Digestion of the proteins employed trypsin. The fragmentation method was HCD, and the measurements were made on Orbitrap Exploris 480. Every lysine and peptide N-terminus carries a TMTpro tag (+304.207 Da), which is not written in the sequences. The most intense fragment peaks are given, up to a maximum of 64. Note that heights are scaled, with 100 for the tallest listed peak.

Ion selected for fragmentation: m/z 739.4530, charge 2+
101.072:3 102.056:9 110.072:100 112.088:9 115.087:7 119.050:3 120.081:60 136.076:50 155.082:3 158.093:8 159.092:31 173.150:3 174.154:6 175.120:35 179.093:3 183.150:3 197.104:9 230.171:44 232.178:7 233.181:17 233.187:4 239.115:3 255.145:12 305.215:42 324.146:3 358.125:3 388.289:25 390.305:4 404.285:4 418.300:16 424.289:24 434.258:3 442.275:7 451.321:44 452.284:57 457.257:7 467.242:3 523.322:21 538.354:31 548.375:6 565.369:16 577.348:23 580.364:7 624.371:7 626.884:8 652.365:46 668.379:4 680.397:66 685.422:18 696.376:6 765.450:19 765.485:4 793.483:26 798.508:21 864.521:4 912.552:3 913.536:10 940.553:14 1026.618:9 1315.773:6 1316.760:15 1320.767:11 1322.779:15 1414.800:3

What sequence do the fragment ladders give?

Precursor m/z = 739.4530, charge = 2+, neutral mass = 1476.891 Da.

y ions: C-terminus first, starting mass water plus a proton (19.018):
y1 451.321: +432.303 = K(+304.21)
y2 538.354: +87.033 = S
y3 685.422: +147.068 = F
y4 798.508: +113.086 = L/I
y5 913.536: +115.028 = D
y6 1026.618: +113.082 = L/I
MH+ minus the last y ion: 451.28 = F with the terminal +304.21

b ladder from the N-terminus, baseline proton = 1.007:
b1 452.284: +451.277 = F with the terminal +304.21
b2 565.369: +113.085 = L/I
b3 680.397: +115.028 = D
b4 793.483: +113.086 = L/I
b5 940.553: +147.070 = F
(MH+ - H2O) less the final b ion: 519.34 = perhaps K(+304.21) + S (order unknown)

The peptide matched here is FLDLFSK; its mass is calculated as 1476.884 Da. The masses do not tell L from I, so that choice is not read from the ladders.

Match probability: 99%
Marked peaks: 120.081 imm F, 305.215 whole tag, 424.289 a1, 451.321 y1, 452.284 b1, 538.354 y2, 565.369 b2, 680.397 b3, 685.422 y3, 765.485 a4, 793.483 b4, 798.508 y4, 912.552 a5, 913.536 y5, 940.553 b5, 1026.618 y6